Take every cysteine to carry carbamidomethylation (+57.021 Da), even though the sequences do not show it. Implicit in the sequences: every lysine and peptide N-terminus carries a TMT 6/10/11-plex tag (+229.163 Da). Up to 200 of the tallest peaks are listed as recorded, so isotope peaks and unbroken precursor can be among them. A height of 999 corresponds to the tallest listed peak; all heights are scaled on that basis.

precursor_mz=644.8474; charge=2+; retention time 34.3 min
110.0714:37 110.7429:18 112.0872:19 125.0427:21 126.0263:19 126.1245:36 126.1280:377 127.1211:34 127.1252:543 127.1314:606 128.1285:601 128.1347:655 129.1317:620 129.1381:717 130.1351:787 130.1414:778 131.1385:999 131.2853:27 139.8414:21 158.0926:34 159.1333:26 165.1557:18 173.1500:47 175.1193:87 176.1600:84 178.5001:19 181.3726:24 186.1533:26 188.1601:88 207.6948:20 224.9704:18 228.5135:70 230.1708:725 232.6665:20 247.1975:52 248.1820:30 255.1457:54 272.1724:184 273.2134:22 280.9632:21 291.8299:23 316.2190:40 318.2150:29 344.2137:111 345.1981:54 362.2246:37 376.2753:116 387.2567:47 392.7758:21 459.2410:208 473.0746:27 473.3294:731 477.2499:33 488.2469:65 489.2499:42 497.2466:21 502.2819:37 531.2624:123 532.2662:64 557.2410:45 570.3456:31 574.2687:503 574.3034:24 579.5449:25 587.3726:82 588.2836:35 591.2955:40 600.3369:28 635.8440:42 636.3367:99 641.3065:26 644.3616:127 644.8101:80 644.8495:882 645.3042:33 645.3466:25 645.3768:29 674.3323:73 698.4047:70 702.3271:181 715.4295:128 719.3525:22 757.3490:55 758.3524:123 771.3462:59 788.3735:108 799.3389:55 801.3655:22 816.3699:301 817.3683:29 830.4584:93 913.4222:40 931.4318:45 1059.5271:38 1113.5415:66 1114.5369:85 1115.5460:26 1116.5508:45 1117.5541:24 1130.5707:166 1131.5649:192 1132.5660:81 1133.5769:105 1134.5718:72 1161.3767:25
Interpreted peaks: 126.1245: reporter ion, 126.1280: reporter ion, 127.1211: reporter ion, 127.1252: reporter ion, 127.1314: reporter ion, 128.1285: reporter ion, 128.1347: reporter ion, 129.1317: reporter ion, 129.1381: reporter ion, 130.1351: reporter ion, 130.1414: reporter ion, 131.1385: reporter ion, 230.1708: intact tag, 316.2190: a1, 344.2137: b1, 376.2753: y1, 459.2410: b2, 473.3294: y2, 557.2410: b3-17, 570.3456: y3-17, 574.2687: b3, 587.3726: y3, 635.8440: p-18^2, 636.3367: p-17^2, 644.8495: p^2, 645.3466: p^2 M+1, 674.3323: a4, 698.4047: y4-17, 702.3271: b4, 715.4295: y4, 788.3735: a5, 799.3389: b5-17, 816.3699: b5, 817.3683: b5 M+1, 830.4584: y5, 913.4222: b6
Leading candidate: NDDQNPK
Match probability: 99%
Not ruled out: none
Error: -1.7 ppm
Intensity explained: 77%
From protein: AMP deaminase (AMD1, P15274)
Neutral mass: 1287.680 Da
Cleavage: one end was not made by the enzyme
Stretches of unproven order: none

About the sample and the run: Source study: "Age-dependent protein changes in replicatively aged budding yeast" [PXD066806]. The sample under study is from Saccharomyces cerevisiae. Proteins were digested with trypsin. The mass spectrometer used for acquisition was Q Exactive.